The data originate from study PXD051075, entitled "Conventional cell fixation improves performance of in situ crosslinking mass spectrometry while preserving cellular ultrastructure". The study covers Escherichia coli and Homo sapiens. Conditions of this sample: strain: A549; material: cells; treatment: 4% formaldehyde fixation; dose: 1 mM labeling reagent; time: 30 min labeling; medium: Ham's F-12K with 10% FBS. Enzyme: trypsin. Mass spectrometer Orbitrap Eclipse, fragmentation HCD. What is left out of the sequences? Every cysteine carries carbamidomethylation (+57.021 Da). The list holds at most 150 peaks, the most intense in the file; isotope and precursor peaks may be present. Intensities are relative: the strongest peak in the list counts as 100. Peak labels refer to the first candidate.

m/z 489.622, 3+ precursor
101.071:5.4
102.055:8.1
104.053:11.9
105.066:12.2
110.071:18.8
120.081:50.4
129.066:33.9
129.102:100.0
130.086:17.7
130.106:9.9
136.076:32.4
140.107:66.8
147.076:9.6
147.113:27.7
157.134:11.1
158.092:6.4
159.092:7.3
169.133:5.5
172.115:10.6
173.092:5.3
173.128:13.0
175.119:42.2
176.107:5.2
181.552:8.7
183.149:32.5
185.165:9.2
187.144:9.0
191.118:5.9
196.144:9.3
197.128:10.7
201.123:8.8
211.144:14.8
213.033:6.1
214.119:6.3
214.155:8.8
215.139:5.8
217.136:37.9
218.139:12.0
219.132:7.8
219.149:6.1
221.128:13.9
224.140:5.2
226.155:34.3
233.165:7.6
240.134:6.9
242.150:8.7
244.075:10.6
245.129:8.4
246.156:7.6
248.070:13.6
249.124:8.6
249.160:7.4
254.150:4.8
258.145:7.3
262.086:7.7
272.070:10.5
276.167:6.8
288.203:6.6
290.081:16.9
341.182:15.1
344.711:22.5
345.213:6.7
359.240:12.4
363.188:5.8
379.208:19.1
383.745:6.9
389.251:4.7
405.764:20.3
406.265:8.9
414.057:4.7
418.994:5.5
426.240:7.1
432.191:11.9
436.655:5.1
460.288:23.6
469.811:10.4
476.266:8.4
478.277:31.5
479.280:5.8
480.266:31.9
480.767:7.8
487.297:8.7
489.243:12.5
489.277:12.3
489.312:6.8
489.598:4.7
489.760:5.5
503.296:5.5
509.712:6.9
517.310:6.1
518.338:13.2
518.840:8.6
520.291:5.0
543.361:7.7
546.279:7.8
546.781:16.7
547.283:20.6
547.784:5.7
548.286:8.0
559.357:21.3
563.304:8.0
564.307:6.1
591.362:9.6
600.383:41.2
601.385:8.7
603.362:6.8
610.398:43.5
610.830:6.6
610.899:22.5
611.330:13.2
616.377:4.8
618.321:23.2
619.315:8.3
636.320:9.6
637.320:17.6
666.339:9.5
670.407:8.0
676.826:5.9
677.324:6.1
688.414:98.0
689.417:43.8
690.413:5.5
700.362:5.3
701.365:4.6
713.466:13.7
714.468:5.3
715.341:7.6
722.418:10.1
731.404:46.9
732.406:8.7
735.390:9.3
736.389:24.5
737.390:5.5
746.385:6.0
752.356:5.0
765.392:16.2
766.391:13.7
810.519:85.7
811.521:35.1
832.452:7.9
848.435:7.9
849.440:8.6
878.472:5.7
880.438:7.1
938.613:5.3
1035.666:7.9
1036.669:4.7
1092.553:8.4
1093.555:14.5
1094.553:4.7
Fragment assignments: 175.119 (y1) | 246.156 (y2) | 359.240 (y3) | 543.361 (y4) | 600.383 (y5) | 713.466 (y6) | 810.519 (y7) | 405.764 (y7 2+) | 938.613 (y8) | 469.811 (y8 2+) | 1035.666 (y9) | 518.338 (y9 2+) | 610.398 (y10 2+) | 248.070 (b2) | 432.191 (b3) | 158.092 (y1-NH3) | 406.265 (y7 2+ isotope) | 518.840 (y9 2+ isotope) | 601.385 (y5 isotope) | 610.899 (y10 2+ isotope) | 714.468 (y6 isotope) | 811.521 (y7 isotope) | 1036.669 (y9 isotope)
Proposed peptide: SCK(+56.03)PKPIGK(+56.03)LAR
Est. probability: 0.90
Other candidates: none found
Modified residues: propionylation on K3 and propionylation on K9
Formula: C65H115N19O17S
Monoisotopic mass: 1465.8439 Da
Share of listed intensity explained: 20%
Bond coverage: 10 of 11